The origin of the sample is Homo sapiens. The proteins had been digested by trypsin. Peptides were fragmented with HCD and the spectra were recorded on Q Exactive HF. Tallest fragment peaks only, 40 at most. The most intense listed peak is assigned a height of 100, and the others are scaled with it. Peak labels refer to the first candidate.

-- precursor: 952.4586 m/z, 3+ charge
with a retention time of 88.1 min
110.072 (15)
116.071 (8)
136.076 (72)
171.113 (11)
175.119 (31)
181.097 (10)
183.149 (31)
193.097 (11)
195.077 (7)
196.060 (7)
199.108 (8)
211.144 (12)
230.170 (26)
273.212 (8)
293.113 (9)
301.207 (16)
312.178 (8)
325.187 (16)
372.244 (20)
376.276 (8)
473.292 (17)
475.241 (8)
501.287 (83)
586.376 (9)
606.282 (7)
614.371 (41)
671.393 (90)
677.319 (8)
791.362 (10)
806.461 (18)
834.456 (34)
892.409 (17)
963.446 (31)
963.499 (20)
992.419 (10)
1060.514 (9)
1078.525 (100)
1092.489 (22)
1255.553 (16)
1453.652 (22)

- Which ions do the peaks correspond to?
  y1 +R	175.12
y2 +H	312.18
y3 +Y	475.24
y4 +M	606.28
y5 +A	677.32
y6 +N	791.36
y7 +T	892.41
y8 +A	963.45
y9 +E	1092.49
y10 +Y	1255.55
y12 +PT	1453.65
b1 +[TMT6plex]-A	301.21
b2 +A	372.24
b3 +E	501.29
b4 +I	614.37
b5 +G	671.39
b6 +Y	834.46
b7 +E	963.50
b8 +D	1078.53
b8-H2O	1060.51
a1	273.21
a3	473.29
a4	586.38
a6	806.46
internal IG	171.11
internal PT-H2O	181.10
internal PI-CO	183.15
internal PT	199.11
internal PI	211.14
internal YE	293.11
internal PIN	325.19
immonium H	110.07
immonium Y	136.08
whole tag	230.17

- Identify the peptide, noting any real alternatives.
  [TMT6plex]-AAEIGYEDPINPTYEATNAMYHR, probability 0.99

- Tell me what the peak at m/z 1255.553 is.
  You are looking at y10 at m/z 1255.553, which corresponds to the last 10 residues (YEATNAMYHR), charge 1+.

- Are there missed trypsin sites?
  It has none.

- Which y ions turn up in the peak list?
  y1, y2, y3, y4, y5, y6, y7, y8, y9, y10 and y12.